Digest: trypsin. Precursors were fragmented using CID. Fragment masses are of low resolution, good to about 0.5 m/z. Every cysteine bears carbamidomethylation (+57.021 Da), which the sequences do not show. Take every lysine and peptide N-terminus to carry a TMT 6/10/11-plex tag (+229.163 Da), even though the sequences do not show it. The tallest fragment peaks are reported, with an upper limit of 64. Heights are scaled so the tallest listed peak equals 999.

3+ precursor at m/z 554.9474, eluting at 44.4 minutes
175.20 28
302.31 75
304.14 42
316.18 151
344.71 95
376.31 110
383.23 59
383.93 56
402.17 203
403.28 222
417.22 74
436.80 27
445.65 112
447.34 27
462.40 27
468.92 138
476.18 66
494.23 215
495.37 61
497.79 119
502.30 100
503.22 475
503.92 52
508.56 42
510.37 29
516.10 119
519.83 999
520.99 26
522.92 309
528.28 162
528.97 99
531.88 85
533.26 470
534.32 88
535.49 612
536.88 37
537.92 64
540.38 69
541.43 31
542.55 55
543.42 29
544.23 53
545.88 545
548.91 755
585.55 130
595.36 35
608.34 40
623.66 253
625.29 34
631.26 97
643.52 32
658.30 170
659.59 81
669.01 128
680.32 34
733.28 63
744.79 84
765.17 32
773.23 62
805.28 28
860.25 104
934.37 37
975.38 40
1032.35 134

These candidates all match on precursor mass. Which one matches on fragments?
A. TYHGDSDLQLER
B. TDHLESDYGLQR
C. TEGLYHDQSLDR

A; TYHGDSDLQLER. Match counts for b and y ions: 19 for A, 5 for B and 6 for C.

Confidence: secure, 99%
Ion assignments:
y1 +R: 175.20
y2 +E: 304.14
y3 +L: 417.22
y5 +LQ: 658.30
y6 +D: 773.23
y7 +S: 860.25
y8 +D: 975.38
y9 +G: 1032.35
y10^2+ +H: 585.55
b2 +TY: 494.23
b3 +H: 631.26
b3^2+: 316.18
b4^2+ +G: 344.71
b5^2+ +D: 402.17
b6^2+ +S: 445.65
b7^2+ +D: 503.22
b9^2+ +LQ: 623.66
b10^2+ +L: 680.32
b11^2+ +E: 744.79
y4-NH3: 528.28
b2-H2O: 476.18
precursor-H2O^3+: 548.91
b2 13C: 495.37